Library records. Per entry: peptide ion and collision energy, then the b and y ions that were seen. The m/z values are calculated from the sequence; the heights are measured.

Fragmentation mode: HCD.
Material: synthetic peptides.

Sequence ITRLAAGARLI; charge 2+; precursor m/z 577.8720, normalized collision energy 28
132.102 36 y1
215.139 43 b2
245.186 51 y2
371.240 126 b3
401.287 12 y3
455.783 360 b9^2
470.806 51 y9^2
472.324 10 y4
484.324 22 b4
512.325 129 b10^2
521.330 999 y10^2
529.346 60 y5
555.361 47 b5
600.383 94 y6
626.398 26 b6
671.420 103 y7
754.457 26 b8
784.504 134 y8

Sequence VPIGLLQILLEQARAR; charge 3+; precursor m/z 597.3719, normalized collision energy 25
175.119 23 y1
197.128 205 b2
310.213 75 b3
367.234 29 b4
480.318 30 b5
535.327 57 y9^2
599.357 139 y10^2
655.899 189 y11^2
712.441 84 y12^2
740.952 999 y13^2
797.494 769 y14^2
846.020 291 y15^2

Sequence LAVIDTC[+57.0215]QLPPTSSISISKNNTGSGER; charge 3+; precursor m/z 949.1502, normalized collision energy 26
175.119 29 y1
185.128 69 b2
284.197 159 b3
397.281 49 b4
505.237 13 y5
512.308 19 b5
525.252 12 y10^2
606.284 13 y6
613.356 19 b6
625.310 16 y12^2
720.327 11 y7
725.368 12 y14^2
768.884 12 y15^2
773.386 18 b7
834.370 22 y8
867.935 38 y17^2
901.445 54 b8
916.461 999 y18^2
962.465 16 y9
973.003 122 y19^2
1014.529 47 b9
1037.032 32 y20^2
1049.497 34 y10
1117.047 72 y21^2
1167.571 57 y22^2
1225.085 138 y23^2
1249.613 25 y12
1281.627 41 y24^2
1831.914 27 y18

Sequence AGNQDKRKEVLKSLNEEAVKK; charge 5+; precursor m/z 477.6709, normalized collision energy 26
129.066 227 b2
147.113 432 y1
187.642 46 y3^2
223.160 332 y4^2
243.109 86 b3
275.208 240 y2
287.682 111 y5^2
339.857 47 y9^3
352.203 68 y6^2
374.276 328 y3
382.556 38 y10^3
409.224 233 y7^2
413.898 65 b11^3
420.250 80 y11^3
445.313 999 y4
453.273 120 y12^3
456.597 285 b12^3
465.766 115 y8^2
485.607 98 b13^3
486.194 484 b5
509.282 449 y9^2
523.302 107 b14^3
561.316 848 b15^3
563.802 105 b10^2
573.330 232 y10^2
574.356 348 y5
591.019 64 y15^3
604.331 846 b16^3
620.344 307 b11^2
647.345 375 b17^3
671.024 156 b18^3
684.391 146 b12^2
703.398 132 y6

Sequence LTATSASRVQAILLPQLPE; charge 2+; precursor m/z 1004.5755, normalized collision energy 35
148.060 21 y1
215.139 43 b2
245.113 999 y2
286.176 11 b3
358.197 190 y3
387.224 14 b4
508.280 40 b10^2
543.799 148 b11^2
545.293 15 b6
583.309 129 y5
600.341 30 b12^2
656.883 14 b13^2
696.393 17 y6
788.426 61 b8
887.495 40 b9
1015.553 44 b10
1086.590 175 b11
1199.674 215 b12
1312.758 313 b13
1425.842 360 b14
1650.954 48 b16
1764.038 14 b17

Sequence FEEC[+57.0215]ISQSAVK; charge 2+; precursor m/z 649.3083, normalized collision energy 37
147.113 473 y1
246.181 249 y2
277.118 895 b2
317.218 178 y3
404.250 365 y4
406.161 178 b3
532.309 136 y5
566.192 55 b4
619.341 999 y6
732.425 432 y7
892.456 343 y8
1021.498 380 y9
1150.541 66 y10

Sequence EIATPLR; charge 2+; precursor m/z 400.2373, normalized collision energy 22
175.119 53 y1
243.134 104 b2
243.655 62 y4^2
279.174 27 y5^2
288.203 16 y2
314.171 18 b3
385.256 999 y3
486.303 188 y4
557.341 601 y5